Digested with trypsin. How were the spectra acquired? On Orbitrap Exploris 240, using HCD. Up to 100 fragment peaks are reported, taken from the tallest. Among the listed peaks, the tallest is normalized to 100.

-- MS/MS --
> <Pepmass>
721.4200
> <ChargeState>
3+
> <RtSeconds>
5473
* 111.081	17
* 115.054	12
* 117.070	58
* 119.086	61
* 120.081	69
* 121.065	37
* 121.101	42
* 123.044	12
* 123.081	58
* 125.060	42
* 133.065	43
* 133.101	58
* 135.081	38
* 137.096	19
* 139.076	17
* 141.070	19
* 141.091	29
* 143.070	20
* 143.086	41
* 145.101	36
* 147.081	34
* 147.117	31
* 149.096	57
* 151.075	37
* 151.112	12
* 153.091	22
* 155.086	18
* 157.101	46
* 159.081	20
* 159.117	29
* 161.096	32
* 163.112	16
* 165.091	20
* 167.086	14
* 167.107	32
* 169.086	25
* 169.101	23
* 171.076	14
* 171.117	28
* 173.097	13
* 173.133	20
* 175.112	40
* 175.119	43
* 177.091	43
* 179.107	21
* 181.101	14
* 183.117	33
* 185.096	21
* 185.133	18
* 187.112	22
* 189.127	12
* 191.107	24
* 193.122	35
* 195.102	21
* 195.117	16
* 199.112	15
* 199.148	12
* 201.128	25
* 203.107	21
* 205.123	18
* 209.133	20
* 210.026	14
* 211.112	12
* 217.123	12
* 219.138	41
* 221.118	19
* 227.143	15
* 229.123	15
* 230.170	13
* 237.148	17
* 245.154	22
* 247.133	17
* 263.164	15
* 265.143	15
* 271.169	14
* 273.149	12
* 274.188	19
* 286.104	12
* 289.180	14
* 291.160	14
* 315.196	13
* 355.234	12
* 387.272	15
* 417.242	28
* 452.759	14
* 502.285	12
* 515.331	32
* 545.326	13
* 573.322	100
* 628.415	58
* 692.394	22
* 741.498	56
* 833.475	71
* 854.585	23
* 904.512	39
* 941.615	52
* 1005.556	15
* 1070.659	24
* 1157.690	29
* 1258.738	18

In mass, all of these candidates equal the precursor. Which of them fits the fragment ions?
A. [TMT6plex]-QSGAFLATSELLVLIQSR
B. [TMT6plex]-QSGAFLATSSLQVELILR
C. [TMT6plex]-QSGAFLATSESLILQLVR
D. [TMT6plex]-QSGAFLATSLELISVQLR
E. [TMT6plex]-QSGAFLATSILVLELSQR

[TMT6plex]-QSGAFLATSESLILQLVR, option C.

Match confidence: very strong, 99%
Marked peaks: 573.322 = b4 | 833.475 = b6 | 120.081 = imm(F) | 628.415 = y5 | 741.498 = y6 | 941.615 = y8 | 175.119 = y1 | 904.512 = b7 | 515.331 = y4 | 1157.690 = y10 | 1070.659 = y9 | 854.585 = y7 | 274.188 = y2 | 1258.738 = y11 | 1005.556 = b8 | 387.272 = y3 | 545.326 = a4 | 230.170 = cleaved tag | 355.234 = internal ILQ | 502.285 = b3